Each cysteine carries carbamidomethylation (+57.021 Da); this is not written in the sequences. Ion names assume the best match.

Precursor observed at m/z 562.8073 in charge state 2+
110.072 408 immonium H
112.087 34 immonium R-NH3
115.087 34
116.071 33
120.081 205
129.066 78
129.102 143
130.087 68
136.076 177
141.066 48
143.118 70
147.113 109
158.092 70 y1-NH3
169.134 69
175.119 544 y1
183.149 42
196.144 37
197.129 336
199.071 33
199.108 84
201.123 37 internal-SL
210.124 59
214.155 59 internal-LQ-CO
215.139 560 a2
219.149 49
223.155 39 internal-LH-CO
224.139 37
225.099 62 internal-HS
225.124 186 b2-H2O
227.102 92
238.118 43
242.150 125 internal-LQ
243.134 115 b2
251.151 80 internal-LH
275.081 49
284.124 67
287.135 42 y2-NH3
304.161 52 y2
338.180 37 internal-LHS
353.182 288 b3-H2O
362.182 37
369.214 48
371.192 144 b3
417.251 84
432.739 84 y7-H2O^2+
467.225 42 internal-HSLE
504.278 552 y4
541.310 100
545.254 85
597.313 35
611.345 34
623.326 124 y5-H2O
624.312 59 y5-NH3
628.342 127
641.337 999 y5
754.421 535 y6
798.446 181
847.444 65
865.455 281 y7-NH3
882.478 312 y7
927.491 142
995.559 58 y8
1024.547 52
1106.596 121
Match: ELQLHSLER
Confidence: low
Could also be: ELQLHSIER, low
Mass alone cannot separate the I and L versions.
Measured neutral mass: 1123.600 Da

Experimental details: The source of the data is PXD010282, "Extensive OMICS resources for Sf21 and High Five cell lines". Species in the dataset: Spodoptera frugiperda and Trichoplusia ni. Recorded for this sample: strain: Sf21; material: cells; extract: tryptic peptides, high pH reversed-phase prefractionated; method: MaxQuant Andromeda peak list, HCD FTMS. Digestion protease: trypsin. Charge deconvolution was applied to those fragments whose charge was readable.